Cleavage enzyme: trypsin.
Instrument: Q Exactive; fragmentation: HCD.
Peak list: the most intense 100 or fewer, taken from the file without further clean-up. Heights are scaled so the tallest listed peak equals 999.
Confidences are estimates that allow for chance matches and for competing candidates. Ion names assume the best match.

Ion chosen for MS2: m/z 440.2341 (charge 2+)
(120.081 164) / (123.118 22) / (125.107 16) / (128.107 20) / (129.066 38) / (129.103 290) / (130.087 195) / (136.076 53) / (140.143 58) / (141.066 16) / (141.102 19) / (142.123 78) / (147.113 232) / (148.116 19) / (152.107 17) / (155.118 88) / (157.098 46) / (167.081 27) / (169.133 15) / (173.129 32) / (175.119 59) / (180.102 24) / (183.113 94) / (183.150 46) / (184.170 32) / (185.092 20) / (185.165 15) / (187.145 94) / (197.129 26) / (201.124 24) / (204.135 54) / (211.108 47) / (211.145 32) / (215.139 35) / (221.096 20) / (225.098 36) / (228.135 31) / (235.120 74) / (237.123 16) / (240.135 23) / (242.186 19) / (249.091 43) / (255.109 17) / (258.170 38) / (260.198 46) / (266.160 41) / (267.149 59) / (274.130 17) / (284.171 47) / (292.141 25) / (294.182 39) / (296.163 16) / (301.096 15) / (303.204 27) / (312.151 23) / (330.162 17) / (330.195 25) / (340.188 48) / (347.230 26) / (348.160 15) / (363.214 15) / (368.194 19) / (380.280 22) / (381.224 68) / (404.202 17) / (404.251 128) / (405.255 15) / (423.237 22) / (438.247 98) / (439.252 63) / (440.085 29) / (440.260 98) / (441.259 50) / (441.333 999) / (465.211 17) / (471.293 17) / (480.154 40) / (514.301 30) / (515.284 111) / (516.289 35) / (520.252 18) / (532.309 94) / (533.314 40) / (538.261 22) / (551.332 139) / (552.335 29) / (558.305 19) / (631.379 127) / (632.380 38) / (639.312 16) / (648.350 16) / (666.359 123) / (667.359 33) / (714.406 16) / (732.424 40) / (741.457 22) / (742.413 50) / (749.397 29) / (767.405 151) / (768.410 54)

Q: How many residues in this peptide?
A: It has 8 residues.

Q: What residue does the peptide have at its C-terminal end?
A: K, that is, lysine.

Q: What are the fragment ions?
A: 129.10 y1-H2O, 130.09 y1-NH3, 147.11 y1, 148.12 y1 M+1, 185.09 b2-CH4SO, 221.10 a2, 242.19 y2-H2O, 249.09 b2, 260.20 y2, 347.23 y3, 348.16 b3, 404.25 y4, 405.26 y4 M+1, 514.30 y5-H2O, 515.28 y5-NH3, 516.29 y5-NH3 M+1, 532.31 y5, 533.31 y5 M+1, 631.38 y6, 632.38 y6 M+1, 732.42 y7

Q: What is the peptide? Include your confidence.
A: M[Oxidation]TVQGSLK - 0.99
Likely also present: ITDIGPHK [z=2] - 215.14 b2, 284.17 y2, 381.22 y3, 438.25 y4, 551.33 y5, 666.36 y6, 767.41 y7